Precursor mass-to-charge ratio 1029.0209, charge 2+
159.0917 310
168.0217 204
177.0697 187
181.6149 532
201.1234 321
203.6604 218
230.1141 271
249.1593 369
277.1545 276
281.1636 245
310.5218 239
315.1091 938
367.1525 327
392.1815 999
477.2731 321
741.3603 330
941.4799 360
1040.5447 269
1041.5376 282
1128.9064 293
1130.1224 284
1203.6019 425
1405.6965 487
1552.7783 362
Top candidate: YLDLFTTYVSLYNSVMK (almost certain)
Formula: C97H145N19O28S; Theoretical neutral mass: 2056.0227 Da; Mass error: +2.2 ppm; Explained intensity: 47%; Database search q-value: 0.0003; Protein match: ER lumen protein-retaining receptor (KdelR, O76767); Species: Drosophila melanogaster; Order not fixed by the main ion series: Y1-L2, T6-Y8, Y12-K17
Peak annotations: int(SL) (201.1234), a2 (249.1593), b2 (277.1545), b3 (392.1815), y6 (741.3603), y8 (941.4799), y9 (1040.5447), b10 (1203.6019), y12 (1405.6965), y13 (1552.7783)

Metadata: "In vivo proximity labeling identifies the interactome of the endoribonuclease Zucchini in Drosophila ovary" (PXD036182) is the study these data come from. The analysed material came from Drosophila melanogaster. Recorded for this sample: material: ovary; extract: streptavidin-enriched biotinylated peptides. Digestion protease: trypsin. Instrument: Orbitrap Eclipse (fragmentation by HCD).